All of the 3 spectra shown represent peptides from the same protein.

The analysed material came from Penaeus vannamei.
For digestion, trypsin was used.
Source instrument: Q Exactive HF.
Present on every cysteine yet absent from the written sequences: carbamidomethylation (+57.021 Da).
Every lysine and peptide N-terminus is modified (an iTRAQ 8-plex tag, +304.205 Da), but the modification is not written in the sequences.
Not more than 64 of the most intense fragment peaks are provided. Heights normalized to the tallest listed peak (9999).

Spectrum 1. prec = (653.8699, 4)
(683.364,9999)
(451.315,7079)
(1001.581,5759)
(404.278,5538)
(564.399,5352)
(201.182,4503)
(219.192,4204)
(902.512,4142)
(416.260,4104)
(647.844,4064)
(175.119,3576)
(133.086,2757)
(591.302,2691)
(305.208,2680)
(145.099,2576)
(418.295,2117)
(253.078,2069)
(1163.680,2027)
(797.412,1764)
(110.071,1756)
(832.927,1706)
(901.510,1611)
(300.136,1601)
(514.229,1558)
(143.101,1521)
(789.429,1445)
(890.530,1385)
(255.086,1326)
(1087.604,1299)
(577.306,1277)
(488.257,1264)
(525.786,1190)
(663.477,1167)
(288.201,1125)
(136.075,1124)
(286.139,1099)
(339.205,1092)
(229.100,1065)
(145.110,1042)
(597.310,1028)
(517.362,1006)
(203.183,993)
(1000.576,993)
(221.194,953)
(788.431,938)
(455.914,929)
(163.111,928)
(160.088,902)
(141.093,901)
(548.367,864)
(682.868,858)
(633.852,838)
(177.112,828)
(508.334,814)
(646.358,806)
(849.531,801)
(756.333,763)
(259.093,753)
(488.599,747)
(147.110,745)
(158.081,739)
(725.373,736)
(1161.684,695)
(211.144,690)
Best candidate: VVHEHSGMLAPMAVDAVLK
ID confidence: 0.99
Competing matches: none in contention
Marked peaks: 451.315 -> y1, 564.399 -> y2, 663.477 -> y3, 849.531 -> y5, 404.278 -> b1, 525.786 -> b7++, 591.302 -> b8++, 647.844 -> b9++, 683.364 -> b10++, 455.914 -> b10+++, 488.257 -> b11+++, 797.412 -> b12++, 832.927 -> b13++, 416.260 -> y5-H2O++, 286.139 -> internal AVD, 300.136 -> internal APM, 514.229 -> internal PMAVD, 110.071 -> Imm-H

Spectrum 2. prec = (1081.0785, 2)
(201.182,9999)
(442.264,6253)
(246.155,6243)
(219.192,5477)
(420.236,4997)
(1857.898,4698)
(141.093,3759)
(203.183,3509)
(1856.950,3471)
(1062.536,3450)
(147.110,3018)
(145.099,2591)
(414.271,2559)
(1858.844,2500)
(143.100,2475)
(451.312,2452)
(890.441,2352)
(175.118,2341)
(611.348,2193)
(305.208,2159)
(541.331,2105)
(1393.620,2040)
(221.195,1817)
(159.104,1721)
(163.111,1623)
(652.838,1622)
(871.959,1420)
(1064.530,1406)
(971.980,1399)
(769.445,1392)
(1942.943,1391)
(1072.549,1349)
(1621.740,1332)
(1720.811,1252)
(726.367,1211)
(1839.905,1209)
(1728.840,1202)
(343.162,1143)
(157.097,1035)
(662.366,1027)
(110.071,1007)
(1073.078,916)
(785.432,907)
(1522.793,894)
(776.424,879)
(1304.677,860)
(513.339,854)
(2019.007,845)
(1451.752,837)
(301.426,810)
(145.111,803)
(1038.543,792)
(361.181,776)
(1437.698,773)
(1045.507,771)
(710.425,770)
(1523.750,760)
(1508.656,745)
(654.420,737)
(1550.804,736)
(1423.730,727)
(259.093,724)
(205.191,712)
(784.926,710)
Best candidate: DIEREDIEFVCK
ID confidence: 0.99
Competing matches: none in contention
Marked peaks: 451.312 -> y1, 611.348 -> y2, 710.425 -> y3, 420.236 -> b1, 662.366 -> b3, 1062.536 -> b6, 1304.677 -> b8, 652.838 -> b8++, 1451.752 -> b9, 726.367 -> b9++, 1550.804 -> b10, 1045.507 -> b6-NH3, 1423.730 -> a9, 1072.549 -> p-NH3++

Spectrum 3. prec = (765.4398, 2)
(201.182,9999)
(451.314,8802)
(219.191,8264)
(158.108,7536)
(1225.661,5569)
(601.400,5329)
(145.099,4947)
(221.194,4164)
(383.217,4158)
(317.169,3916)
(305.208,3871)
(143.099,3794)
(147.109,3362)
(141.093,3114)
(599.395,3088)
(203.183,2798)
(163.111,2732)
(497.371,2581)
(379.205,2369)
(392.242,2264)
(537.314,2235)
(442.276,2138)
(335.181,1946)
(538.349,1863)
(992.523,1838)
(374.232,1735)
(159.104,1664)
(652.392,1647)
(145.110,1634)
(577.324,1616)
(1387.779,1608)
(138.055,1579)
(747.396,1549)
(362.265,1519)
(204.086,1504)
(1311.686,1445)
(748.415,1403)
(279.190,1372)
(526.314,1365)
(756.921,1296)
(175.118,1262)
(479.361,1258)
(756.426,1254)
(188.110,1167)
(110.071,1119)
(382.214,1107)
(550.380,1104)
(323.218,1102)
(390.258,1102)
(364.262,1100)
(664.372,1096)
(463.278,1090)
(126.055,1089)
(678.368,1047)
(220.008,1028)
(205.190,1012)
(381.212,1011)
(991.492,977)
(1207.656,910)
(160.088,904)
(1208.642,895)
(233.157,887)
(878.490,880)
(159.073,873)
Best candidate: SANTSLNSK
ID confidence: 0.99
Competing matches: none in contention
Marked peaks: 451.314 -> y1, 538.349 -> y2, 652.392 -> y3, 392.242 -> b1, 463.278 -> b2, 577.324 -> b3, 678.368 -> b4, 878.490 -> b6, 992.523 -> b7, 374.232 -> y4-H2O++, 747.396 -> b5-H2O, 756.426 -> p-H2O++, 756.921 -> p-NH3++, 305.208 -> tag ion

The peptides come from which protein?
T-complex protein 1 subunit delta (C7M84_016261, A0A423SNI6).

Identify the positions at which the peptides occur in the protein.
SANTSLNSK (160-168), VVHEHSGMLAPMAVDAVLK (169-187), DIEREDIEFVCK (322-333).

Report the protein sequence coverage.
Residue count: 40 covered of 534 total (7%).